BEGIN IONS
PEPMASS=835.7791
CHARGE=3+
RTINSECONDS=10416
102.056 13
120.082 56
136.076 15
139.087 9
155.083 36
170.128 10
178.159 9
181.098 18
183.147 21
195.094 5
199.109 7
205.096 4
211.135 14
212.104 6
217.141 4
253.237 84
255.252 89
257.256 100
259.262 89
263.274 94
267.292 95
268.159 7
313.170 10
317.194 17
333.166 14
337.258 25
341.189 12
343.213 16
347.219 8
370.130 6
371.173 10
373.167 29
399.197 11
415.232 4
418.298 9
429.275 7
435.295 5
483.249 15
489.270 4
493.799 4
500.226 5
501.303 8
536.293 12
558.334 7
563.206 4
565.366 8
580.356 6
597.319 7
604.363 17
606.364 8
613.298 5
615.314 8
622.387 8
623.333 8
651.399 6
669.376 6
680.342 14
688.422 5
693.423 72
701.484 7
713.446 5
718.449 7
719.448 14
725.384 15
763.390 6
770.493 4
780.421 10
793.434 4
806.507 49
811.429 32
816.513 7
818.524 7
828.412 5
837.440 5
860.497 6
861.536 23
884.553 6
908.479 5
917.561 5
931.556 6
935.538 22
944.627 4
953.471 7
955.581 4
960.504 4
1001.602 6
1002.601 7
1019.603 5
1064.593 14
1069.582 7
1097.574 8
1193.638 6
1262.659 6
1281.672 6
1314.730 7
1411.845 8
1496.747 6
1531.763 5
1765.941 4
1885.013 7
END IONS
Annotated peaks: 102.056 -> E immonium, 120.082 -> F immonium, 418.298 -> b1, 565.366 -> b2, 615.314 -> y7, 622.387 -> b3, 693.423 -> b4, 806.507 -> b5, 811.429 -> y9, 1064.593 -> b7, 1193.638 -> b8, 1262.659 -> b9-H2O
Ranking:
1) (+304.21)-IFGAIEEESPLGFPVGGPGTNL	0.90
Mods: a TMTpro tag on the N-terminus
Formula: C109[13C]7H178N24[15N]2O35
Calculated monoisotopic mass: 2504.3123 Da
Error: +1.2 ppm
Explained intensity: 18%
Cleavages seen: 9 of 21
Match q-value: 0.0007
Precursor neutral mass: 2504.315 Da

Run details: Origin (species): Cricetulus griseus. Protease used: trypsin. Source instrument: timsTOF Pro.